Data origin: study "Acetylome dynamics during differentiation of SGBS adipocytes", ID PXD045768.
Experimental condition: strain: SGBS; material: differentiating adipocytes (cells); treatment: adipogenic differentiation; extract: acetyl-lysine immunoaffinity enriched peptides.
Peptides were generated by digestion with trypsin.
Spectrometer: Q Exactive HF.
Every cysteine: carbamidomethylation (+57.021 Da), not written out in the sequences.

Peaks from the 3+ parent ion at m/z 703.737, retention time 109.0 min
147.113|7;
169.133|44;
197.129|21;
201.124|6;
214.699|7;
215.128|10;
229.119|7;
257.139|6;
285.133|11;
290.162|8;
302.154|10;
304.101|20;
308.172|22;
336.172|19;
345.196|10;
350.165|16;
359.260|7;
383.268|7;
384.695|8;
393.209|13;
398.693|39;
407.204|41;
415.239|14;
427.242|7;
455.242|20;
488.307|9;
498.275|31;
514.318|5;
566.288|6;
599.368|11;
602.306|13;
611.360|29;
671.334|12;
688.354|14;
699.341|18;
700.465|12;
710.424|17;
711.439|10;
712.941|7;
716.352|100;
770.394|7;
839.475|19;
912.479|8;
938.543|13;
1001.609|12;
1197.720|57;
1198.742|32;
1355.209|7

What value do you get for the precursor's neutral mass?
M = (m/z − 1.00728) × 3 = 2108.189 Da.

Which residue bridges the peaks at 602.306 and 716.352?
The difference is 114.046, which corresponds to asparagine (N), residue mass 114.043.

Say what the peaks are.
147.113 y1 | 359.260 y3 | 488.307 y4 | 700.465 y6 | 1001.609 y8 | 1197.720 y10 | 599.368 y10++ | 308.172 b3 | 455.242 b4 | 602.306 b5 | 716.352 b6 | 407.204 b7++ | 912.479 b8 | 290.162 b3-H2O | 350.165 b6-NH3++ | 398.693 b7-NH3++ | 688.354 a6 | 169.133 int(PV-CO) | 197.129 int(PV) | 201.124 int(VE-CO) | 229.119 int(VE) | 257.139 int(HF-CO) | 285.133 int(HF) | 302.154 int(MK[Acetyl]) | 383.268 int(K[Acetyl]LV) | 415.239 int(MK[Acetyl]L) | 498.275 int(PVMK[Acetyl]) | 611.360 int(PVMK[Acetyl]L) | 710.424 int(PVMK[Acetyl]LV)

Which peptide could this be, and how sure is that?
GLHFFNPVPVMK[Acetyl]LVEVIK [99%]

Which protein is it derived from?
Hydroxyacyl-coenzyme A dehydrogenase, mitochondrial (HADH, Q16836), residues 168 to 185.